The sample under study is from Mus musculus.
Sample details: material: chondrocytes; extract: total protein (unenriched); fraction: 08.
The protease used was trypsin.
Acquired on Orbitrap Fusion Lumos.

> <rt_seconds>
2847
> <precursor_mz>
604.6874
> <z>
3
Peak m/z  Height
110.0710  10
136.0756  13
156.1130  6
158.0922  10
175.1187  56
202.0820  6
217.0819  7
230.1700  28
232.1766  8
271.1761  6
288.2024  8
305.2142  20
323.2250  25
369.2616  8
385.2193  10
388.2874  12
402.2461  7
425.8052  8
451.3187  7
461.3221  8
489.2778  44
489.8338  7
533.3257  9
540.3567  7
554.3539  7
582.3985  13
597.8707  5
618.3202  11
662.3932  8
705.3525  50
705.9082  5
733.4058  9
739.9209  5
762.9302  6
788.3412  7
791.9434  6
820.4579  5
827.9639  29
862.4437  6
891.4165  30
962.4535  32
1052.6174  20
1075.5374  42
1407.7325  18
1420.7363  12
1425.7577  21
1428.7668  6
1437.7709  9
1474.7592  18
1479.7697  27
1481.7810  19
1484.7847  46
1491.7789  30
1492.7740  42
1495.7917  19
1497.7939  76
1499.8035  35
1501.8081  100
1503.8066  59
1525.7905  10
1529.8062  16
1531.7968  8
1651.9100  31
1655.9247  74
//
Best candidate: [TMTpro]-K[TMTpro]LAGESESNLR
Probability correct: 0.99
Modified residues: a TMTpro tag on the N-terminus and a TMTpro tag on K1
Formula: C65[13C]14H136N18[15N]4O25
Precursor mass error: +0.3 ppm
Share of listed intensity explained: 30%
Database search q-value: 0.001
Protein: Transitional endoplasmic reticulum ATPase (Vcp, Q01853)
Position in protein: 277-287
Protein's organism: Mus musculus
Observed mass: 1811.040 Da
Fragment annotation:
158.0922	y1-NH3
175.1187	y1
271.1761	y2-NH3
288.2024	y2
305.2142	tag ion
369.2616	b1^2
385.2193	y3-NH3
402.2461	y3
425.8052	b2^2
461.3221	b3^2
489.2778	y4
489.8338	b4^2
554.3539	b5^2
597.8707	b6^2
618.3202	y5
662.3932	b7^2
705.3525	y6
705.9082	b8^2
762.9302	b9^2
891.4165	y8
962.4535	y9
1075.5374	y10